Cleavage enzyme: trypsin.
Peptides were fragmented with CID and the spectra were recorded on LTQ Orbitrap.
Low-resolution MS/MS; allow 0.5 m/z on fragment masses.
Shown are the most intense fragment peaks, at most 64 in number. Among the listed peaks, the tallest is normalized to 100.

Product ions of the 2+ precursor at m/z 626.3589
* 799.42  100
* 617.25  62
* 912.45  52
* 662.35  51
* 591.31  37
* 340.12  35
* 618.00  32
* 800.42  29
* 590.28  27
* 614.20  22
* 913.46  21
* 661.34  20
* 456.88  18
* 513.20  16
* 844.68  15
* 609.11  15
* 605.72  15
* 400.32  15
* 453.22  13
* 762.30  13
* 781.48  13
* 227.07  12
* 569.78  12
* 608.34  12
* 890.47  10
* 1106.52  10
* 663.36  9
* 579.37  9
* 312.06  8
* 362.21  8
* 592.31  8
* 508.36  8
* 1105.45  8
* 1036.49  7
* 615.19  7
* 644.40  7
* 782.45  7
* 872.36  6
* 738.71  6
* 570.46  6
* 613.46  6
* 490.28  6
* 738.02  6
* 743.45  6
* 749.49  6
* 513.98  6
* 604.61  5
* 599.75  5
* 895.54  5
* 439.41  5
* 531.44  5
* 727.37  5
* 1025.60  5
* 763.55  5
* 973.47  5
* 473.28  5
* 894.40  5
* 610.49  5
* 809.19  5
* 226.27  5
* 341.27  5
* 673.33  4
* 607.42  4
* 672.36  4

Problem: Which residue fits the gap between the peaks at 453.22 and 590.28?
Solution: It works out to 137.06, which fits histidine (H) (residue mass 137.06).

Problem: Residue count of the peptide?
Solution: It has 11 residues.

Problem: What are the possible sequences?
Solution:
  [Acetyl]-ALILHATQTNK - high, 99%

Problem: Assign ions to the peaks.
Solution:
227.07 → b2
312.06 → a3
340.12 → b3
362.21 → y3
400.32 → y7^2
453.22 → b4
456.88 → y8^2
473.28 → y4-NH3
490.28 → y4
513.20 → y9^2
569.78 → y10^2
590.28 → b5
591.31 → y5
592.31 → y5+i
617.25 → prec-H2O^2
661.34 → b6
662.35 → y6
663.36 → y6+i
762.30 → b7
799.42 → y7
800.42 → y7+i
872.36 → b8-H2O
890.47 → b8
894.40 → y8-H2O
912.45 → y8
913.46 → y8+i
973.47 → b9-H2O
1025.60 → y9
1105.45 → b10